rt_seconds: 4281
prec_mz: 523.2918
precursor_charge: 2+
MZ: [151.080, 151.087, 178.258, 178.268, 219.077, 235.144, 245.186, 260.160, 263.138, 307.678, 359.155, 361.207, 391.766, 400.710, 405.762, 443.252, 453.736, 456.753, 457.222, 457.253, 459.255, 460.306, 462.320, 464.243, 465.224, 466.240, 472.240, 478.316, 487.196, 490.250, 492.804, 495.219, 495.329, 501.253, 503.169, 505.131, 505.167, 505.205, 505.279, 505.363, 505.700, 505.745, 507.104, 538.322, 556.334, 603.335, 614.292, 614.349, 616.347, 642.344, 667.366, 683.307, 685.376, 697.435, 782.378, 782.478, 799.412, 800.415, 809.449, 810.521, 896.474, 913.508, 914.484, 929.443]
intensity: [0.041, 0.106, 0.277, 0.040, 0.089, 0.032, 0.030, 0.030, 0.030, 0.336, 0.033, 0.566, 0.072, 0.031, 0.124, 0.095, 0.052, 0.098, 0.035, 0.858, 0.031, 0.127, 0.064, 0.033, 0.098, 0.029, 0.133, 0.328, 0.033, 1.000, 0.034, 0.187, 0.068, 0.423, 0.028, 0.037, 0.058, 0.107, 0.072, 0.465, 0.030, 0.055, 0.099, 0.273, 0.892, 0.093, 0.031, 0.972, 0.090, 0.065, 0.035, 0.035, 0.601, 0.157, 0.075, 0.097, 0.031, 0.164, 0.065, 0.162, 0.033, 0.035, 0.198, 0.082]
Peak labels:
  260.160 y2
  359.155 internal-ETQ
  361.207 y3
  443.252 b4
  472.240 y4-H2O
  490.250 y4
  538.322 b5-H2O
  556.334 b5
  603.335 y5
  667.366 b6-H2O
  685.376 b6
  896.474 b8-H2O
  914.484 b8
First choice: ETVLIETQL (98%)
Mods: none
Monoisotopic mass: 1044.5703 Da
Mass error: -1.2 ppm
Backbone bonds with an ion: 5 of 8
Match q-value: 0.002
Order not shown by the fragments: E1-L4

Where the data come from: Sample origin: Homo sapiens. The sample: material: brain tumor tissue; clinical group: medulloblastoma; extract: HLA class I immunoprecipitation (W6/32). No protease was added before measurement. Measured on Orbitrap Fusion Lumos (CID).